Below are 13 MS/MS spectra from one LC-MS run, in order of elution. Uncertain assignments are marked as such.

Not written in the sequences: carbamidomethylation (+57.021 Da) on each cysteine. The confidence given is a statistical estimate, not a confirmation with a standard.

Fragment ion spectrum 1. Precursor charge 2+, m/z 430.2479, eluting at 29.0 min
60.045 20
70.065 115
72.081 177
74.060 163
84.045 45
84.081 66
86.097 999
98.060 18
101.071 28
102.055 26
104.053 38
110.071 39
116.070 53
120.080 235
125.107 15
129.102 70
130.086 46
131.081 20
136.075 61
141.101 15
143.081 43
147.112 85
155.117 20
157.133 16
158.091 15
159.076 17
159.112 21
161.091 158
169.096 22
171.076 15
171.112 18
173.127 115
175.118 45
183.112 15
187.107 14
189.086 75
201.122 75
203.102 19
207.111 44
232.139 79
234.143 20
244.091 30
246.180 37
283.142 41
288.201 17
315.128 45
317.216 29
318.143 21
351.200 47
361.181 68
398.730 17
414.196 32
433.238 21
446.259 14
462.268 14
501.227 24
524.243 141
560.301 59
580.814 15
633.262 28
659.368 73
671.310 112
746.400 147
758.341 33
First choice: LSVNEAVK [high, 99%]
Error: +0.2 ppm
Precursor neutral mass: 858.481 Da
Order taken from the database: none
Fragment annotation: 60.045 Imm-S, 72.081 Imm-V, 84.045 Imm-E-H2O, 84.081 Imm-K-NH3, 86.097 Imm-L/I, 102.055 Imm-E, 129.102 y1-H2O, 130.086 y1-NH3, 147.112 y1, 159.112 internal-SV-CO, 169.096 internal-SV-H2O, 171.112 internal-AV, 173.127 a2, 183.112 b2-H2O, 187.107 internal-SV, 201.122 b2, 244.091 internal-NE, 246.180 y2, 315.128 internal-NEA, 317.216 y3, 414.196 internal-VNEA, 446.259 y4, 560.301 y5, 659.368 y6, 746.400 y7

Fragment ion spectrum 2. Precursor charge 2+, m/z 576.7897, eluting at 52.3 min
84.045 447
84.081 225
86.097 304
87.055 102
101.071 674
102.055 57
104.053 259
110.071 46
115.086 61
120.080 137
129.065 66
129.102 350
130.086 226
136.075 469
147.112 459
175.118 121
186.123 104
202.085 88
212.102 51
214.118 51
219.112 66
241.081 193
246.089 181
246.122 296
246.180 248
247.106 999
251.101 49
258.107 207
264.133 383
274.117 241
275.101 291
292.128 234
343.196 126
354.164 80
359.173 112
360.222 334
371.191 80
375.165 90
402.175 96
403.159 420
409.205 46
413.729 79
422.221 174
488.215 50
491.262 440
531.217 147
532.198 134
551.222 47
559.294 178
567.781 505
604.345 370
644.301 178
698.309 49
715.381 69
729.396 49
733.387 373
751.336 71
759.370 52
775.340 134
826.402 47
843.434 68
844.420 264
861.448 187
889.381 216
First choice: QYQELMNVK [high, 99%]
Error: +0.3 ppm
Precursor neutral mass: 1151.565 Da
Order taken from the database: Q1-Y2
Fragment annotation: 84.045 Imm-E-H2O, 84.081 Imm-K-NH3, 86.097 Imm-L/I, 87.055 Imm-N, 101.071 a1, 102.055 Imm-E, 104.053 Imm-M, 129.102 y1-H2O, 130.086 y1-NH3, 136.075 Imm-Y, 147.112 y1, 186.123 internal-NV-CO, 214.118 internal-NV, 246.089 internal-MN, 246.180 y2, 258.107 internal-QE, 264.133 a2, 274.117 b2-H2O, 275.101 b2-NH3, 292.128 b2, 343.196 y3-NH3, 359.173 internal-LMN, 360.222 y3, 371.191 internal-QEL, 402.175 b3-H2O, 403.159 b3-NH3, 422.221 y7-H2O^2, 488.215 internal-ELMN, 491.262 y4, 531.217 b4-H2O, 532.198 b4-NH3, 567.781 p-H2O^2, 604.345 y5, 644.301 b5-H2O, 715.381 y6-H2O, 733.387 y6, 775.340 b6-H2O, 843.434 y7-H2O, 844.420 y7-NH3, 861.448 y7, 889.381 b7-H2O

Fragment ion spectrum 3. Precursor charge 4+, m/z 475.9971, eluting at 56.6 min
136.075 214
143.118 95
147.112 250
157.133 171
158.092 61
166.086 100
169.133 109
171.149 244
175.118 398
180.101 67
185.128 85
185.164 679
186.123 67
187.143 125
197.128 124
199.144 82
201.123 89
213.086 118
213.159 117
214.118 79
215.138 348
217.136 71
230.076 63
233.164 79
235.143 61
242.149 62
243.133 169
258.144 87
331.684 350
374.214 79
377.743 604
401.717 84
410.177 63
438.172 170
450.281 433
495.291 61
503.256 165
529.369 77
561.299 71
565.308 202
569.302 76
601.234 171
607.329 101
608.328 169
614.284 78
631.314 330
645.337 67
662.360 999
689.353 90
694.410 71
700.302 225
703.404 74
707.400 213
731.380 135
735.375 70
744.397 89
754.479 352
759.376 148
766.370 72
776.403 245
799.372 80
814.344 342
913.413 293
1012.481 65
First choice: LVDNAHYVNVNPDFKR [fairly high, 90%]
Error: +0.1 ppm
Precursor neutral mass: 1899.959 Da
Order taken from the database: L1-V2, D3-V10, F14-K15
Fragment annotation: 136.075 Imm-Y, 158.092 y1-NH3, 175.118 y1, 185.164 a2, 213.159 b2, 331.684 y5^2, 438.172 internal-DNAH, 450.281 y3, 565.308 y4, 645.337 y5-NH3, 662.360 y5, 759.376 y6-NH3, 776.403 y6

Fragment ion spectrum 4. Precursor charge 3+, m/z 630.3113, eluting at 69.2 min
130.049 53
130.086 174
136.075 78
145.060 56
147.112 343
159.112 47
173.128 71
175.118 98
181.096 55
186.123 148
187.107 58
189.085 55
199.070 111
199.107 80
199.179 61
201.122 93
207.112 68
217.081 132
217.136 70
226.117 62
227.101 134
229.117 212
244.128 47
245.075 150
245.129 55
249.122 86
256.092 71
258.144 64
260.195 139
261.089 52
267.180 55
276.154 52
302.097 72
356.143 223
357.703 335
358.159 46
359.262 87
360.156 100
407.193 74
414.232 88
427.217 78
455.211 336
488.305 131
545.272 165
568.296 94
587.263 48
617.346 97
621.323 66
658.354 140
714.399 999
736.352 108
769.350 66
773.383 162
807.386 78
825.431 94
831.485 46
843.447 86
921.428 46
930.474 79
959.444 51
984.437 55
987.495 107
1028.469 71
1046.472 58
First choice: GKVEMIDEGSEPEEVIK [high, 99%]
Error: -0.8 ppm
Precursor neutral mass: 1887.912 Da
Order taken from the database: G1-K2, V3-E4
Fragment annotation: 130.086 y1-NH3, 145.060 internal-GS, 147.112 y1, 186.123 b2, 189.085 internal-SE-CO, 199.070 internal-SE-H2O, 199.107 b4-NH3^2, 201.122 internal-VE-CO, 217.081 internal-SE, 217.136 internal-MI-CO, 227.101 internal-EP, 229.117 internal-VE, 245.075 internal-DE, 245.129 internal-MI, 260.195 y2, 261.089 internal-EM, 267.180 b3-H2O, 302.097 internal-DEG, 356.143 internal-EPE, 357.703 y6^2, 358.159 internal-IDE, 359.262 y3, 360.156 internal-VEM, 414.232 b4, 455.211 internal-PEEV, 488.305 y4, 545.272 b5, 568.296 internal-PEEVI, 617.346 y5, 658.354 b6, 714.399 y6, 773.383 b7, 825.431 y7-H2O, 843.447 y7, 930.474 y8, 959.444 b9, 987.495 y9, 1028.469 b10-H2O, 1046.472 b10

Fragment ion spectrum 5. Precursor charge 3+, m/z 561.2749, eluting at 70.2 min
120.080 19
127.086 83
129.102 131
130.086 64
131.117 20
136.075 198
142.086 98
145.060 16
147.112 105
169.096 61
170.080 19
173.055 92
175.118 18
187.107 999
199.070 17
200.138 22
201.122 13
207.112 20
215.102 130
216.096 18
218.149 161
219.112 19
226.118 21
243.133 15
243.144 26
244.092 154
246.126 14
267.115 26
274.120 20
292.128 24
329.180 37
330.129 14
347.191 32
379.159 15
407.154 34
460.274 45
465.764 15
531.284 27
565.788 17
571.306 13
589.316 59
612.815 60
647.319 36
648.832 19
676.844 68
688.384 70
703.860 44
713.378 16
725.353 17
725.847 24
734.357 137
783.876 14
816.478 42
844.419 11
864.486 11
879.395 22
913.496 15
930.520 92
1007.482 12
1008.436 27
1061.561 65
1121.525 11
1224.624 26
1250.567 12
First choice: DVDGAYMNKVELEAK [high, 99%]
Error: -0.0 ppm
Precursor neutral mass: 1680.803 Da
Order taken from the database: D1-V2, G4-A5
Fragment annotation: 129.102 y1-H2O, 130.086 y1-NH3, 136.075 Imm-Y, 145.060 internal-DG-CO, 147.112 y1, 173.055 internal-DG, 187.107 a2, 200.138 y2-H2O, 201.122 y2-NH3, 215.102 b2, 218.149 y2, 243.133 internal-EL, 243.144 internal-NK, 244.092 internal-DGA, 292.128 internal-GAY, 329.180 y3-H2O, 330.129 b3, 347.191 y3, 407.154 internal-DGAY, 460.274 y4, 465.764 y8^2, 531.284 y9^2, 571.306 y5-H2O, 589.316 y5, 612.815 y10^2, 676.844 y12^2, 688.384 y6, 725.353 y13-H2O^2, 725.847 y13-NH3^2, 734.357 y13^2, 816.478 y7, 913.496 y8-NH3, 930.520 y8, 1061.561 y9, 1224.624 y10

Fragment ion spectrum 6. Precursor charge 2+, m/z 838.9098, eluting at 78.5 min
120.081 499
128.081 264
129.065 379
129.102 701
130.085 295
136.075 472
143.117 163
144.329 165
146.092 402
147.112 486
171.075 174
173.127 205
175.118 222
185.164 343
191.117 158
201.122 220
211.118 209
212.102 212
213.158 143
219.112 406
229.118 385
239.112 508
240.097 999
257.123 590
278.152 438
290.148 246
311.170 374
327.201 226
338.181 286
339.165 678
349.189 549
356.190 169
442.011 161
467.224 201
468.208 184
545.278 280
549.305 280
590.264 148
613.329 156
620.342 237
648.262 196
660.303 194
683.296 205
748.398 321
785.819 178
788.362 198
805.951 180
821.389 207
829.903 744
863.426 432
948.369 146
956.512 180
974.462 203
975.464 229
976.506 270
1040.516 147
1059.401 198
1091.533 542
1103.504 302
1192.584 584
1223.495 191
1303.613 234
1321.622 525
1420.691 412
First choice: QQVETDLDQASLAMK [high, 99%]
Error: -2.2 ppm
Precursor neutral mass: 1675.805 Da
Order taken from the database: S11-L12
Fragment annotation: 129.102 y1-H2O, 130.085 y1-NH3, 147.112 y1, 173.127 internal-SL-CO, 201.122 internal-SL, 229.118 internal-VE, 239.112 b2-H2O, 240.097 b2-NH3, 257.123 b2, 278.152 y2, 338.181 b3-H2O, 339.165 b3-NH3, 349.189 y3, 356.190 b3, 467.224 b4-H2O, 468.208 b4-NH3, 549.305 y5, 620.342 y6, 683.296 b6-H2O, 748.398 y7, 829.903 p-H2O^2, 863.426 y8, 976.506 y9, 1091.533 y10, 1192.584 y11, 1303.613 y12-H2O, 1321.622 y12, 1420.691 y13
Another precursor seems to contribute: LVNMLESVQDNQQR [z=2] - 175.118 y1, 213.158 b2, 327.201 b3, 545.278 y4, 660.303 y5, 788.362 y6, 974.462 y8, 1103.504 y9

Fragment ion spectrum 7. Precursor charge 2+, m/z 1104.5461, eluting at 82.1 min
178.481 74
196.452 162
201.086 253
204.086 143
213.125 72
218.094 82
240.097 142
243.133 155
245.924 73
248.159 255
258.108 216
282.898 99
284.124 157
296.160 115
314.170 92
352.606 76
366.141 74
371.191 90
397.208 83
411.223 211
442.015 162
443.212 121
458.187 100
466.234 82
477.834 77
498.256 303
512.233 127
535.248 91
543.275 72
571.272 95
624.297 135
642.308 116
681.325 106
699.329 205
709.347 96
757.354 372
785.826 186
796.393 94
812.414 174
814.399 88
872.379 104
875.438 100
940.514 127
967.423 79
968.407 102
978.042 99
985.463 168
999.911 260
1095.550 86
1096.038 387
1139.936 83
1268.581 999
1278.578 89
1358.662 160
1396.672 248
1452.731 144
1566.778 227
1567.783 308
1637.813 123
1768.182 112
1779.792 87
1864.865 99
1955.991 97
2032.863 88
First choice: EALEQAGLKPADIDCVSYTK [high, 99%]
Error: -0.2 ppm
Precursor neutral mass: 2207.078 Da
Order taken from the database: E1-A2, P10-D12, C15-V16, T19-K20
Fragment annotation: 201.086 b2, 240.097 internal-EQ-H2O, 243.133 internal-LE, 248.159 y2, 258.108 internal-EQ, 284.124 internal-PAD, 296.160 b3-H2O, 314.170 b3, 371.191 internal-LEQ, 397.208 internal-PADI, 411.223 y3, 443.212 b4, 498.256 y4, 512.233 internal-PADID, 543.275 a5, 571.272 b5, 624.297 b6-H2O, 642.308 b6, 681.325 b7-H2O, 699.329 b7, 757.354 y6, 812.414 b8, 872.379 y7, 940.514 b9, 985.463 y8, 1096.038 p-NH3^2, 1268.581 y11, 1396.672 y12, 1566.778 y14, 1567.783 y14 13C, 1637.813 y15

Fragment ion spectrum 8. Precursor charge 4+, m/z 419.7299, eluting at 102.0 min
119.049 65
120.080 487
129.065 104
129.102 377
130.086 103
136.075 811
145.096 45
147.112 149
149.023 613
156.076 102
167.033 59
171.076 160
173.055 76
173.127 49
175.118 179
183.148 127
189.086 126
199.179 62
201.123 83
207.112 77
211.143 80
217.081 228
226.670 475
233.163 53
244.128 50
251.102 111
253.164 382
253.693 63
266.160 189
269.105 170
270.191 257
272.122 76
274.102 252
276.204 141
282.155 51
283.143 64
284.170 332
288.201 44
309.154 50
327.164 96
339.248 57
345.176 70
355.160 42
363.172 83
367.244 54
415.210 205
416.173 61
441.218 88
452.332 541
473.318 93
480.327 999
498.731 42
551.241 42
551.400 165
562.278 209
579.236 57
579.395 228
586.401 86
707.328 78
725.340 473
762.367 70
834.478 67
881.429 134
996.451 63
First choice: LRPLVTDGVYFMHK [high, 99%]
Error: -0.6 ppm
Precursor neutral mass: 1674.890 Da
Order taken from the database: L1-R2, G8-V9
Fragment annotation: 120.080 Imm-F, 129.102 y1-H2O, 130.086 y1-NH3, 136.075 Imm-Y, 147.112 y1, 173.055 internal-DG, 173.127 internal-VT-CO, 175.118 b3-H2O^2, 183.148 internal-PL-CO, 189.086 internal-TD-CO, 201.123 internal-VT, 211.143 internal-PL, 217.081 internal-TD, 253.164 b2-NH3, 266.160 y2-H2O, 269.105 internal-MH, 270.191 b2, 272.122 internal-DGV, 274.102 internal-TDG, 284.170 y2, 339.248 a3, 363.172 y5^2, 367.244 b3, 415.210 y3, 416.173 internal-FMH, 441.218 y7^2, 452.332 a4, 480.327 b4, 498.731 y8^2, 551.400 a5, 562.278 y4, 579.236 internal-YFMH, 579.395 b5, 725.340 y5, 834.478 b8-H2O, 881.429 y7, 996.451 y8

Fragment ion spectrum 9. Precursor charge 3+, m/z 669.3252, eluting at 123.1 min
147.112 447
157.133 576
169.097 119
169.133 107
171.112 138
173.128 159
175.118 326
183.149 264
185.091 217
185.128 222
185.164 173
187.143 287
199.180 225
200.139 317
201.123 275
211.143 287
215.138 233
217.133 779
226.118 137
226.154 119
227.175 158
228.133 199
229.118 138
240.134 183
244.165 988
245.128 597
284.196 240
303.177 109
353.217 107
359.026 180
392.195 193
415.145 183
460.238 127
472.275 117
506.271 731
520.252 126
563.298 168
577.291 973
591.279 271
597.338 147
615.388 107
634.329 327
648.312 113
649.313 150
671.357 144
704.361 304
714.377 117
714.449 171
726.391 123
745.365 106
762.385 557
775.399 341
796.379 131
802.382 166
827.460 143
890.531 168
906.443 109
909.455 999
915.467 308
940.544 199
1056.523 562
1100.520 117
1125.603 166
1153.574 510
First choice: EKLPFPSDDAMALMTDPK [fairly high, 90%]
Error: +0.1 ppm
Precursor neutral mass: 2004.954 Da
Order taken from the database: E1-A10, T15-D16
Fragment annotation: 147.112 y1, 226.154 y2-H2O, 240.134 b2-H2O, 244.165 y2, 353.217 b3-H2O, 460.238 y4, 591.279 y5, 597.338 b5-H2O, 704.361 y6, 775.399 y7, 906.443 y8, 1100.520 b10
Another precursor seems to contribute: ALPFFQQPSFR [z=2] - 175.118 y1, 185.128 b2, 506.271 y4, 634.329 y5, 762.385 y6, 909.455 y7, 1056.523 y8, 1153.574 y9

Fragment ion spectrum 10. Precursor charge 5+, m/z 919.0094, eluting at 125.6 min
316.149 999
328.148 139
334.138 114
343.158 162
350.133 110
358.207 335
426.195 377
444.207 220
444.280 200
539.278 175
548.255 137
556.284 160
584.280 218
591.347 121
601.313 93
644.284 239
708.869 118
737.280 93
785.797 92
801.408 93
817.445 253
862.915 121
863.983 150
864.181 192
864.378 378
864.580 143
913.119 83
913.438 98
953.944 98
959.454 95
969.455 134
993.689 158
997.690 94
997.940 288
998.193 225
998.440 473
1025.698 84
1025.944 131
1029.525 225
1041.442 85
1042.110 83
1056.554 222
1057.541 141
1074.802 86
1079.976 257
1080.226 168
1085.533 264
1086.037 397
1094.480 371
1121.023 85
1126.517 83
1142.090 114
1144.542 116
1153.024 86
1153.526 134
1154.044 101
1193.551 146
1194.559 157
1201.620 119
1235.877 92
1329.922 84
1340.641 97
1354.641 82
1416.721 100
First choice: YLPTEPGEYAIHVTCDEEDIEHSPFM(ox)AHIVPDNHASDPNK [low, 60%]
Precursor neutral mass: 4590.011 Da
Fragment annotation: 358.207 y3, 1094.480 y10, 1121.023 y20-H2O^2, 1193.551 y11, 1194.559 y11 13C, 1329.922 y35^3
Another precursor seems to contribute: AFDLHPPFAVEEQKDPDPEFPTVK [z=3] - 334.138 b3, 444.280 y4, 584.280 b5, 591.347 y5, 817.445 y7, 1029.525 y9

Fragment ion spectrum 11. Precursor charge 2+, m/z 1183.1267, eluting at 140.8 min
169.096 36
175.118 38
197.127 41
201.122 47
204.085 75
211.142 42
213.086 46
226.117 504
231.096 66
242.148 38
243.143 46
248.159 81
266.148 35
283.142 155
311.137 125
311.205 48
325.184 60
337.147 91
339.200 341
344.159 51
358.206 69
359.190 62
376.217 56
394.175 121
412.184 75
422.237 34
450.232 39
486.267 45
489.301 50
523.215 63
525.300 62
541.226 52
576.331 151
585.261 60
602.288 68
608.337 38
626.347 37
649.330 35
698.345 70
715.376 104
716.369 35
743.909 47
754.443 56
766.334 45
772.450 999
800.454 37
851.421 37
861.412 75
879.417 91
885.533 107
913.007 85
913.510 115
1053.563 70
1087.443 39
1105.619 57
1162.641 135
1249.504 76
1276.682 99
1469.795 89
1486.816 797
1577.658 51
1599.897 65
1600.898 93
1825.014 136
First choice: FYTEPQLPLNGGYIPVSLQTK [high, 99%]
Error: +1.0 ppm
Precursor neutral mass: 2364.239 Da
Order taken from the database: F1-Y2, P5-Q6, P8-L9, G12-Y13, P15-V16, T20-K21
Fragment annotation: 197.127 internal-PV, 201.122 internal-SL, 211.142 internal-LP, 213.086 internal-TE-H2O, 226.117 internal-PQ, 231.096 internal-TE, 242.148 internal-QL, 248.159 y2, 283.142 a2, 311.137 b2, 325.184 internal-PLN, 339.200 internal-PQL, 358.206 y3-H2O, 359.190 y3-NH3, 376.217 y3, 394.175 b3-H2O, 412.184 b3, 489.301 y4, 523.215 b4-H2O, 525.300 internal-PVSLQ, 541.226 b4, 576.331 y5, 602.288 internal-PLNGGY, 626.347 internal-PVSLQT, 743.909 y14^2, 754.443 y7-H2O, 766.334 b6, 772.450 y7, 800.454 y15^2, 851.421 a7, 861.412 b7-H2O, 879.417 b7, 885.533 y8, 913.007 y17^2, 913.510 y17^2 13C, 1105.619 y10, 1162.641 y11, 1276.682 y12, 1469.795 y14-NH3, 1486.816 y14, 1599.897 y15, 1600.898 y15 13C, 1825.014 y17

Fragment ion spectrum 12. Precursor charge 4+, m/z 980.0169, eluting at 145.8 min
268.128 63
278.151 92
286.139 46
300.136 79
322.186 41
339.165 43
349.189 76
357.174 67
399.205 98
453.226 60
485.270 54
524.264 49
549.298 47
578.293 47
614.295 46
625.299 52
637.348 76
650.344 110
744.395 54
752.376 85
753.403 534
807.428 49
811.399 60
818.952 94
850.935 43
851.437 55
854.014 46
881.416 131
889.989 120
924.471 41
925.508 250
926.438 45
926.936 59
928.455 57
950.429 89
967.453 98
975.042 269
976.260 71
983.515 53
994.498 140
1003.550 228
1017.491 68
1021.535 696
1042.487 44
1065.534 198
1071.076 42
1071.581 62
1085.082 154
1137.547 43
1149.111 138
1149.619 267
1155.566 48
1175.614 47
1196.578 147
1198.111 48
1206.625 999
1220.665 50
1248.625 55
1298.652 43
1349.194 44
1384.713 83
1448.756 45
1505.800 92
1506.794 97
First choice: GVVDILDRDRLLAAEAAAVGYQDPSTAKPLSVFEAMK [high, 99%]
Error: -0.5 ppm
Precursor neutral mass: 3916.038 Da
Order taken from the database: G1-D9, R10-E15, P24-T26, P29-L30, S31-V32, F33-E34, M36-K37
Fragment annotation: 268.128 internal-PST-H2O, 278.151 y2, 286.139 internal-PST, 349.189 y3, 357.174 internal-PSTA, 485.270 internal-PSTAK, 625.299 y5, 744.395 y14-H2O^2, 753.403 y14^2, 811.399 y7, 818.952 b15^2, 889.989 b17^2, 925.508 b18^2, 975.042 b19^2, 983.515 b9, 1003.550 b20^2, 1021.535 y9, 1085.082 b21^2, 1149.111 b22^2, 1149.619 b22^2 13C, 1198.111 b23-NH3^2, 1206.625 b23^2, 1220.665 y11, 1349.194 b26^2, 1384.713 b27^2, 1448.756 b28^2, 1505.800 y14, 1506.794 y14 13C

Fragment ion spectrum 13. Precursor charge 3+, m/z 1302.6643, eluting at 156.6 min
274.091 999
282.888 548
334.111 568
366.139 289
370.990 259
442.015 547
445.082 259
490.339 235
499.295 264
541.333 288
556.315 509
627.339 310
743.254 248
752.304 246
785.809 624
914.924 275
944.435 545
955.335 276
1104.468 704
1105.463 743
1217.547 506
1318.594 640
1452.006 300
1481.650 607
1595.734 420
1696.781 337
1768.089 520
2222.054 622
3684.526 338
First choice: SVNNVLLLTIMNPIYPITTDVLYTICNNCGPVQR [low, 60%]
Precursor neutral mass: 3904.971 Da
Fragment annotation: 499.295 y4, 556.315 y5, 627.339 b6, 944.435 y8, 1104.468 y9, 1105.463 y9 13C, 1217.547 y10, 1318.594 y11, 1481.650 y12

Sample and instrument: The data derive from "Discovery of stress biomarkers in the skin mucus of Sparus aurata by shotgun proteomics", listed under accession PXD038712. organism=Sparus aurata. Sample conditions: material: skin mucus; treatment: hypoxia. Proteins were subjected to digestion with trypsin. What were the spectra measured on? Q Exactive.